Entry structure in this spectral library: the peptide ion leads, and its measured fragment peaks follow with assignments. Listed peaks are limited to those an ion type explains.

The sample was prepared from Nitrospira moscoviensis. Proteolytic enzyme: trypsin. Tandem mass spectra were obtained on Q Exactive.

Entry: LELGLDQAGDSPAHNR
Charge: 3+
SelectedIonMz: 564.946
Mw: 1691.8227
mz_values: [143.117,171.112,175.118,201.123,215.138,225.122,229.117,243.133,244.092,284.195,286.138,289.161,297.657,300.154,315.127,341.174,357.175,399.221,426.219,462.715,497.257,517.740,518.232,584.257,594.306,669.309,681.339,725.846,796.364,836.360,924.423,1035.455,1052.479,1167.503]
intensity_values: [19,21,12,11,100,5,7,75,31,5,14,18,9,5,5,9,5,12,15,8,9,10,19,9,44,7,60,6,12,4,43,8,9,10]
ann: ["internal-LG-CO","internal-LG","y1","internal-LD-CO","a2","b2-H2O","internal-LD","b2","internal-DQ","internal-LGL","internal-GLD","y2","y5 2+","internal-ELG","internal-DQA","y6 2+","internal-LDQ","internal-LGLD","y3","y9 2+","y4","y10-H2O 2+","y10-NH3 2+","y11 2+","y5","y13 2+","y6","y14 2+","y7","y8-NH3","y9","y10-NH3","y10","y11"]
Assignment confidence: 99%

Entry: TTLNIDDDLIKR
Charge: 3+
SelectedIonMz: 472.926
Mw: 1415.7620
mz_values: [112.087,158.092,175.106,175.119,185.091,200.138,203.102,303.213,341.217,437.735,494.275,529.377,542.781,644.404,759.429,874.458,987.538]
intensity_values: [12,10,15,100,11,50,22,9,18,6,6,17,7,9,13,39,9]
ann: ["Imm-R-NH3","y1-NH3","a2","y1","b2-H2O","y3-NH3 2+","b2","y2","internal-LNI","y7 2+","y8 2+","y4","y9-NH3 2+","y5","y6","y7","y8"]
Assignment confidence: 99%

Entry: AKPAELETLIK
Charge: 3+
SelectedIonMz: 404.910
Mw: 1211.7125
mz_values: [84.045,84.081,86.097,102.055,129.102,130.086,147.112,183.112,187.143,200.139,242.186,260.195,280.164,298.139,326.168,344.179,351.201,373.280,411.221,426.232,474.325,480.246,497.270,585.358,603.371,716.445]
intensity_values: [24,44,100,30,81,22,40,4,14,8,4,26,4,29,11,8,5,5,5,6,17,9,7,9,11,4]
ann: ["Imm-E-H2O","Imm-K-NH3","Imm-L/I","Imm-E","y1-H2O","y1-NH3","y1","b2-NH3","y3 2+","b2","y2-H2O","y2","b3-NH3","internal-PAE","internal-LET-H2O","internal-LET","b4-NH3","y3","internal-PAEL","internal-KPAE","y4","b5-NH3","b5","y5-H2O","y5","y6"]
Assignment confidence: 99%

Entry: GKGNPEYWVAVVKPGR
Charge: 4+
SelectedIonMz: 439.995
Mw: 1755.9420
mz_values: [136.076,159.092,175.120,186.125,312.167,329.193,340.162,357.189,363.736,454.241,457.292,556.358,583.288,655.422,726.464,825.534]
intensity_values: [100,38,38,13,18,32,17,31,11,15,15,33,9,18,36,20]
ann: ["Imm-Y","Imm-W","y1","b2","y3-NH3","y3","b4-NH3","b4","y7 2+","b5","y4","y5","b6","y6","y7","y8"]
Assignment confidence: 98%